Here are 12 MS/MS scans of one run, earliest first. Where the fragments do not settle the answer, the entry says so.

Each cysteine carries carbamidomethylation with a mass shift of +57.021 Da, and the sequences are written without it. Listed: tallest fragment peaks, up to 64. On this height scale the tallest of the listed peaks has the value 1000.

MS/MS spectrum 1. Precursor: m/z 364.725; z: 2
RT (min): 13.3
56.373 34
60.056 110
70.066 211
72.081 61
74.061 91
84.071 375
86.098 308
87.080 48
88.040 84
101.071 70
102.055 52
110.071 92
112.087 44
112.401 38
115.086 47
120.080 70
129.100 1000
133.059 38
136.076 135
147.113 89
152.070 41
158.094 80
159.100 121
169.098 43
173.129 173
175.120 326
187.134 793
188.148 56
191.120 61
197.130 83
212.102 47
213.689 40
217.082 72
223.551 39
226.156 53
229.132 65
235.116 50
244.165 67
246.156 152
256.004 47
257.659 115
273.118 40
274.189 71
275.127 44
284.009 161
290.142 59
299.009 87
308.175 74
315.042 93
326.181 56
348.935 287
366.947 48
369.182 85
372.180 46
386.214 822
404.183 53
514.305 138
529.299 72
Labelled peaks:
175.120 y1
386.214 y4
514.305 y5
257.659 y5 2+
158.094 y1-NH3
369.182 y4-NH3
197.130 b2-H2O
74.061 a1
212.102 int(PGG)
70.066 Imm-P
86.098 Imm-L/I
112.087 Imm-R-NH3
Putative IDs: {"TLKPGGR": "80%"}
Observed mass: 727.435 Da

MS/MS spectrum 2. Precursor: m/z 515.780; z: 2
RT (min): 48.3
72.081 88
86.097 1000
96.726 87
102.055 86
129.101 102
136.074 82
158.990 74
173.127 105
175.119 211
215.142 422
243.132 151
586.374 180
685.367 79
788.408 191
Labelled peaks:
175.119 y1
586.374 y5
243.132 b2
215.142 a2
86.097 Imm-L/I
102.055 Imm-E
Putative IDs: {"IESDNALLR": "90%"}
Formula: C43H75N13O16 | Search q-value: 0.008 | Protein match: Glycosyl hydrolase family 32 N-terminal domain-containing protein (SPD_1166, A0A0H2ZMT6) | Observed mass: 1029.545 Da

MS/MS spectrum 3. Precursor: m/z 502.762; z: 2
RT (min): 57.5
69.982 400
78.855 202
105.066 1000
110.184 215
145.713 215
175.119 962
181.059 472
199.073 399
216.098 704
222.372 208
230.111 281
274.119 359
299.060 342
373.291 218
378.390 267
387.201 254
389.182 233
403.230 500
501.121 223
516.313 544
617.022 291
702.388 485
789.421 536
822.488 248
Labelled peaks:
175.119 y1
403.230 y3
516.313 y4
702.388 y5
789.421 y6
216.098 b2
199.073 b2-NH3
274.119 int(SW)
387.201 int(SWI)
Putative IDs: {"SQSWIIDR": "99%"}
Formula: C44H69N13O14 | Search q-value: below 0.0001 | Protein match: Aspartokinase (SPD_0377, A0A0H2ZN74) | Observed mass: 1003.509 Da

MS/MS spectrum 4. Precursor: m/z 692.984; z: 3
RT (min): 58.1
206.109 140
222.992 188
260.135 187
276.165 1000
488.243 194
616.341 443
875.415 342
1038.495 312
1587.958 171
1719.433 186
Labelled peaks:
276.165 y2
488.243 y4
616.341 y5
875.415 y8
1038.495 y9
Putative IDs: {"MKYDDAMALYGSDKPDTR": "90%"}
Formula: C88H137N23O31S2 | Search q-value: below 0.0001 | Protein match: Aspartate--tRNA ligase (aspS, Q04I59) | Observed mass: 2075.930 Da

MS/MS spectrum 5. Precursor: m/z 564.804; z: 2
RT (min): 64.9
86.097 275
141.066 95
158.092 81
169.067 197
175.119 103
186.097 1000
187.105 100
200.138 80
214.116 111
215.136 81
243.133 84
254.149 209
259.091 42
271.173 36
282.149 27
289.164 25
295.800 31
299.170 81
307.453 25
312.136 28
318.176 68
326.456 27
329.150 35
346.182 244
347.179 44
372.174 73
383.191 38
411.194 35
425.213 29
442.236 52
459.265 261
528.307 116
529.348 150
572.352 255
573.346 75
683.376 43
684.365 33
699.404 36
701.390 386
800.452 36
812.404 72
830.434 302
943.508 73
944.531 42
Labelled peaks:
175.119 y1
289.164 y2
346.182 y3
459.265 y4
572.352 y5
701.390 y6
830.434 y7
943.508 y8
299.170 b3
442.236 y4-NH3
683.376 y6-H2O
684.365 y6-NH3
282.149 b3-NH3
158.092 a2
271.173 a3
243.133 int(IE)
259.091 int(EE)
372.174 int(IEE)
86.097 Imm-L/I
Putative IDs: {"ANIEEILGNR": "99%"}
Formula: C47H81N15O17 | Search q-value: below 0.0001 | Protein match: dTDP-glucose 4,6-dehydratase (cps2N, Q04MA3) | Observed mass: 1127.593 Da

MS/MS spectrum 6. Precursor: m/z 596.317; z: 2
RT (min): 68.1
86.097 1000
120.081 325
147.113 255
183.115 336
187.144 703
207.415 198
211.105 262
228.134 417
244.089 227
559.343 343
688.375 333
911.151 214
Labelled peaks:
147.113 y1
559.343 y5
688.375 y6
228.134 b2
211.105 b2-NH3
86.097 Imm-L/I
120.081 Imm-F
Putative IDs: {"LNEFEALVEK": "90%"}
Formula: C54H86N12O18 | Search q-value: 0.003 | Protein match: Oligoendopeptidase F (pepF, A0A0H2ZL72) | Observed mass: 1190.619 Da

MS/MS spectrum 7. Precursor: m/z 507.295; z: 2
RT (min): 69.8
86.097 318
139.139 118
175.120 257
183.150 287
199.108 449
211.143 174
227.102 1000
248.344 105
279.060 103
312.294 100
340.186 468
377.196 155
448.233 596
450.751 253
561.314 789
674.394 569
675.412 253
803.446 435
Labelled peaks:
175.120 y1
377.196 y3
448.233 y4
561.314 y5
674.394 y6
803.446 y7
450.751 y8 2+
211.143 b2
340.186 b3
183.150 a2
199.108 int(PE-CO)
227.102 int(PE)
86.097 Imm-L/I
Putative IDs: {"LPEIIAAMR": "99%"}
Formula: C45H80N12O12S | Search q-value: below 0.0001 | Protein match: Phosphopentomutase (deoB, Q04L81) | Observed mass: 1012.575 Da

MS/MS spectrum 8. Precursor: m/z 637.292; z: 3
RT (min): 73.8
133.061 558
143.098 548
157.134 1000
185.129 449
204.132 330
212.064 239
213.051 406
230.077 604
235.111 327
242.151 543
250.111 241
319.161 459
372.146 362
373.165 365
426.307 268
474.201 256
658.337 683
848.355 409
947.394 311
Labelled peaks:
133.061 y1
372.146 b4
848.355 b8
947.394 b9
230.077 y2-NH3
242.151 int(VAA)
Putative IDs: {"AANDFEAEVAATM[Oxidation]AAALNN": "60%"}
Observed mass: 1908.854 Da

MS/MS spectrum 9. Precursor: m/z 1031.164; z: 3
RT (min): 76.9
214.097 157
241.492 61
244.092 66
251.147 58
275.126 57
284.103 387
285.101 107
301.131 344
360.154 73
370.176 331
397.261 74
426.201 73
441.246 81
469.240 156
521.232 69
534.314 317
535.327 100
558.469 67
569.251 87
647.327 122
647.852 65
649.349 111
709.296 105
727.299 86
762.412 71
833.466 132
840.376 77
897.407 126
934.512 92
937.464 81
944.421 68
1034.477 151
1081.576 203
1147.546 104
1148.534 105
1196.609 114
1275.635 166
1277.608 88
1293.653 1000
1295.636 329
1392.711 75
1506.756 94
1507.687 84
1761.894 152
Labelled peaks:
397.261 y3
534.314 y4
649.349 y5
762.412 y6
833.466 y7
934.512 y8
1081.576 y9
1196.609 y10
1293.653 y11
647.327 y11 2+
1392.711 y12
1506.756 y13
1761.894 y16
301.131 b2
1275.635 y11-H2O
937.464 y17-NH3 2+
284.103 b2-NH3
727.299 b7-NH3
840.376 b8-NH3
244.092 int(EN)
275.126 int(HH)
360.154 int(PDF)
426.201 int(NVPD)
469.240 int(PSANV)
Putative IDs: {"WNLGDGTITENEPSANVPDFTALDHHLK": "90%"}
Formula: C136H203N37O46 | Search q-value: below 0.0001 | Protein match: FeS assembly protein SufD (sufD, A0A0H2ZMP6) | Observed mass: 3090.470 Da

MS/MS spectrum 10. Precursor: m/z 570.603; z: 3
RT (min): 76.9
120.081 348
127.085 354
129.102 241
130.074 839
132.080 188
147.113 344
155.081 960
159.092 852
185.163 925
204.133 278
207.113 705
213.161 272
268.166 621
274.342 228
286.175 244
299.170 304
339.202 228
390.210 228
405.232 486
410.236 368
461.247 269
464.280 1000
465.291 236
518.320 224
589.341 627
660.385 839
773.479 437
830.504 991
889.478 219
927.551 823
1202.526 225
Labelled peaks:
147.113 y1
204.133 y2
390.210 y3
461.247 y4
129.102 y1-H2O
207.113 a2
299.170 int(GLQ)
120.081 Imm-F
159.092 Imm-W
Putative IDs: {"SFDQSAWEGLQAWGK": "90%"}
Formula: C78H108N20O24 | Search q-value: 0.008 | Protein match: Membrane lipoprotein TmpC (SPD_0739, A0A0H2ZR79) | Observed mass: 1708.787 Da

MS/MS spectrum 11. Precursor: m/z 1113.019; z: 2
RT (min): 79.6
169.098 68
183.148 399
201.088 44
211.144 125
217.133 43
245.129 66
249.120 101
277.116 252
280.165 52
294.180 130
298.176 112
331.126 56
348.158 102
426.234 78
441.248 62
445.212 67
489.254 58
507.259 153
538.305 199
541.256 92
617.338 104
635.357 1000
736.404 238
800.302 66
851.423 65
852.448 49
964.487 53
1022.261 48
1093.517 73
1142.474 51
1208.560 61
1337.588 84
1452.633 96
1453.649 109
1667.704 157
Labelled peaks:
294.180 y2
441.248 y3
538.305 y4
635.357 y5
736.404 y6
851.423 y7
1208.560 y10
1452.633 y12
277.116 b2
348.158 b3
445.212 b4
249.120 a2
169.098 int(AP)
183.148 int(PI-CO)
201.088 int(EA)
211.144 int(PI)
217.133 int(PF-CO)
245.129 int(PF)
280.165 int(PIS-H2O)
298.176 int(PIS)
331.126 int(SQD)
426.234 int(PISQ)
541.256 int(PISQD)
1453.649 y12 iso1
Putative IDs: {"FEAPISQDEDELDTPPFFK": "99%"}
Formula: C102H145N21O35 | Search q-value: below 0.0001 | Protein match: Cell division protein FtsZ (ftsZ, A0A0H2ZNE0) | Observed mass: 2224.023 Da

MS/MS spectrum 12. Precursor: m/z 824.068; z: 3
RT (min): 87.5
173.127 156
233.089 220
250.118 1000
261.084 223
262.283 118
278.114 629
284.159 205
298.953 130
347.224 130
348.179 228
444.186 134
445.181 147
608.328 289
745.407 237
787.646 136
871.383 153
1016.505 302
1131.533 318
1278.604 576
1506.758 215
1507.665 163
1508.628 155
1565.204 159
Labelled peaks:
608.328 y5
745.407 y6
1016.505 y9
1131.533 y10
1278.604 y11
278.114 b2
261.084 b2-NH3
250.118 a2
Putative IDs: {"NYTTVAGTGVDIFDAEAHFLSNK": "60%"}
Observed mass: 2469.182 Da

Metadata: Species listed for the study: Streptococcus pneumoniae TIGR4 and Streptococcus pneumoniae D39. Cell lysates of Streptococcus pneumoniae strains TIGR4, a TIGR4 prp deletion mutant and D39 were fractionated by size-exclusion chromatography to identify an unknown protease. Protein bands from SDS-PAGE of the collected fractions were excised and identified by LC-MS/MS. Recorded for this sample: strain: D39; genotype: wild type; material: cell lysate; extract: size-exclusion fractions 4-5, >10 kDa, SDS-PAGE band. The sample was digested using trypsin. The data come from Q Exactive HF.